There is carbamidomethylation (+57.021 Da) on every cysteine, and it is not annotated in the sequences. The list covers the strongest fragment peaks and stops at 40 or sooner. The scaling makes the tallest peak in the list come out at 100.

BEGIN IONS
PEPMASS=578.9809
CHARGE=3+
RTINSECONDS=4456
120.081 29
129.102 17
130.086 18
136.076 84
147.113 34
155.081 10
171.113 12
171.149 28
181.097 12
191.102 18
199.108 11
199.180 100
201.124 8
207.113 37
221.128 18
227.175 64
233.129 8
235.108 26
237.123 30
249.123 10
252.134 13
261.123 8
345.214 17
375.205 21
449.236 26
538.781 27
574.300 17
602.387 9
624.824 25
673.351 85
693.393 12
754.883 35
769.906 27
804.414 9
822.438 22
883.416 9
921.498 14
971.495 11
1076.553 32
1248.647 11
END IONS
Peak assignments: y1 147.113, y3 375.205, y9 1076.553, y9(2+) 538.781, y10(2+) 574.300, y11 1248.647, y11(2+) 624.824, y12(2+) 673.351, y12(3+) 449.236, y13(2+) 754.883, b2 227.175, y1-18 129.102, y1-17 130.086, a2 199.180, internal PT-28 171.113, internal PT-18 181.097, internal PT 199.108, internal YP-28 233.129, internal YP 261.123, Y immonium 136.076
Rank 1: IIYPTAPPRSYTPMK - 99%
Mods: none; Molecular formula: C81H127N19O21S; Precursor mass error: +2.0 ppm; Matched intensity: 64%; Cleavages seen: 7 of 14; Protein: Lysophospholipase-like protein 1 (LYPLAL1, Q5VWZ2); Position in protein: 56-70; Taxon: Homo sapiens; Neutral mass: 1733.921 Da

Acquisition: This sample is of Homo sapiens origin. Sample details: method: Q Exactive, LC-MS/MS. Protein digestion was performed with trypsin. The technique used to fragment the peptides was HCD.